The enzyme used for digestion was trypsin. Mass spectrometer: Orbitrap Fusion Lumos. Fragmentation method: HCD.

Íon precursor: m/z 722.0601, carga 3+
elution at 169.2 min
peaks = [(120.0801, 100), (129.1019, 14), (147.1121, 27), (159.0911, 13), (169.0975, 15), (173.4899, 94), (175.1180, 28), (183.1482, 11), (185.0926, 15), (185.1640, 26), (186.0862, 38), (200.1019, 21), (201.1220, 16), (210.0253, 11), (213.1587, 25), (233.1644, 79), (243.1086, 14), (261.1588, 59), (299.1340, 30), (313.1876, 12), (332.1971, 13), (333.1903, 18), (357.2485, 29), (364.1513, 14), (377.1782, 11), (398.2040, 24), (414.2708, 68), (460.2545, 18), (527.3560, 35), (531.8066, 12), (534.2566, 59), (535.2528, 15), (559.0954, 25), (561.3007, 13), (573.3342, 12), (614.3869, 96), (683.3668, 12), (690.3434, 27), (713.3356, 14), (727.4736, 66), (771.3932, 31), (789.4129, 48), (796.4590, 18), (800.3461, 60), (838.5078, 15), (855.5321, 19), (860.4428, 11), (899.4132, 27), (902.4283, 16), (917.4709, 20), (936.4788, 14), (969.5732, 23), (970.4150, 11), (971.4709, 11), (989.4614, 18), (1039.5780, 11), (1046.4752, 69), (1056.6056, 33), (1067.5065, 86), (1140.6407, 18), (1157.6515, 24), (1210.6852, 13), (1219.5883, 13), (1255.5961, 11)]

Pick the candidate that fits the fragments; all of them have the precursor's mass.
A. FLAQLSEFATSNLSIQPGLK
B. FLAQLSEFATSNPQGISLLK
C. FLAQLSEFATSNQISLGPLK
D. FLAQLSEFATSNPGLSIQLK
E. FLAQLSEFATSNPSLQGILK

Select C (FLAQLSEFATSNQISLGPLK). b and y ions that find a matching peak: 12 for A, 11 for B, 16 for C, 11 for D and 11 for E.

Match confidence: 99%
Marked peaks:
- 120.0801: imm(F)
- 614.3869: y6
- 233.1644: a2
- 414.2708: y4
- 727.4736: y7
- 261.1588: b2
- 789.4129: b7
- 527.3560: y5
- 1056.6056: y10
- 771.3932: b7-H2O
- 357.2485: y3
- 147.1121: y1
- 1157.6515: y11
- 969.5732: y9
- 200.1019: int. AQ
- 855.5321: y8
- 460.2545: b4
- 201.1220: int. LS
- 838.5078: y8-NH3
- 936.4788: b8
- 364.1513: int. SEF
- 243.1086: int. NQ
- 129.1019: y1-H2O
- 1210.6852: y12-H2O
- 332.1971: b3
- 573.3342: b5
- 313.1876: int. LAQ
- 1039.5780: y10-NH3